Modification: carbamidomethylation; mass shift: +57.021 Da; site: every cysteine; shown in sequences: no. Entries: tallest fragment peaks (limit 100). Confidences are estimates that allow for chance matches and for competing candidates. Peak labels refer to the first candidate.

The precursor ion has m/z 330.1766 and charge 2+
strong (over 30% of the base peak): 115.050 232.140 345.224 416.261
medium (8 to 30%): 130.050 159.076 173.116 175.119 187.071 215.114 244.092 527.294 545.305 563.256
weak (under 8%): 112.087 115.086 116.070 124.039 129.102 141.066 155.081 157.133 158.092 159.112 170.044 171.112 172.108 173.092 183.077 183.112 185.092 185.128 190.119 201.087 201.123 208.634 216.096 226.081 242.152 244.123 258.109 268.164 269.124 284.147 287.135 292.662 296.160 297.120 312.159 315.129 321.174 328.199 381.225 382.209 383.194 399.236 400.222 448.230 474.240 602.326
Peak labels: y1+ +R 175.119 | y2+ +G 232.140 | y3+ +L 345.224 | y4+ +A 416.261 | y4++ 208.634 | y6+ +EG 602.326 | b2+ +GE 187.071 | b3+ +G 244.092 | b4+ +A 315.129 | y1-NH3+ 158.092 | y2-NH3+ 215.114 | y3-NH3+ 328.199 | y4-NH3+ 399.236 | y6-H2O++ 292.662 | b3-H2O+ 226.081 | b4-H2O+ 297.120 | a2+ 159.076 | a3+ 216.096 | a4+ 287.135 | p-H2O++ 321.174 | AL-CO internal 157.133 | LG internal 171.112 | AL internal 185.128 | GAL internal 242.152 | EGA internal 258.109 | imm. R-NH3 112.087
Potential peptides:
- GEGALGR - near certain, 99%
Modified residues: none
Formula: C26H46N10O10
Theoretical neutral mass: 658.3398 Da
Precursor error: -1.8 ppm
Bonds covered: 6 of 6
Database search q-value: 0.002
Source protein: Uncharacterized protein (Q3ULS9)
Residues: 45-51
Neutral mass: 658.339 Da
Order taken from the database: none

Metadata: Organisms in this study: Homo sapiens and Mus musculus. Peptides were generated by digestion with trypsin. Fragmented using HCD.